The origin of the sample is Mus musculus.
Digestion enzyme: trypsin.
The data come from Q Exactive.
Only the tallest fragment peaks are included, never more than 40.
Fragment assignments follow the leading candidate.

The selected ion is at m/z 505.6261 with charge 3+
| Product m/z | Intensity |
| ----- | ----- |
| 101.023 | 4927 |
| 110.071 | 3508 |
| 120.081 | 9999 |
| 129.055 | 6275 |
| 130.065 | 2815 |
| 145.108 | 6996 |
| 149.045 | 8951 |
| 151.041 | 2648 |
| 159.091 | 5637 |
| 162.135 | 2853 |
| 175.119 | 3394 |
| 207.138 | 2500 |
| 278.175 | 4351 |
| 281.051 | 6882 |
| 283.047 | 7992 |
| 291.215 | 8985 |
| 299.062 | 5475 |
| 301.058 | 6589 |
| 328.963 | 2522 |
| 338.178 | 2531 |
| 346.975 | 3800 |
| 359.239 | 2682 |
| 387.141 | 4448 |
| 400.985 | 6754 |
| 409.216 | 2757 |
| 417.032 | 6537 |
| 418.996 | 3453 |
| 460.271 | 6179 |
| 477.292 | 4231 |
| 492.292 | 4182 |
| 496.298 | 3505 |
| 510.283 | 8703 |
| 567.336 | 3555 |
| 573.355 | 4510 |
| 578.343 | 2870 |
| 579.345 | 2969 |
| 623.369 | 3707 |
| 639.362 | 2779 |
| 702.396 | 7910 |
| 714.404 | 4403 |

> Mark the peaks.
175.119 (y1 +R); 359.239 (y3 +AL); 496.298 (y4 +H); 567.336 (y5 +A); 714.404 (y6 +F); 460.271 (b3 +(+144.10)-MLA); 573.355 (b4 +L); 702.396 (b5 +E); 110.071 (H immonium); 120.081 (F immonium); 145.108 (whole tag)

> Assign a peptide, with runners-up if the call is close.
(+144.10)-MLALEVFAHALR
How sure: almost certain
Could also be: n/a

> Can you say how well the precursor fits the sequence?
The m/z calculates to 505.6260, so the error is +0.3 ppm.

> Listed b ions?
b3, b4 and b5.

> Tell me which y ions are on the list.
y1, y3, y4, y5 and y6.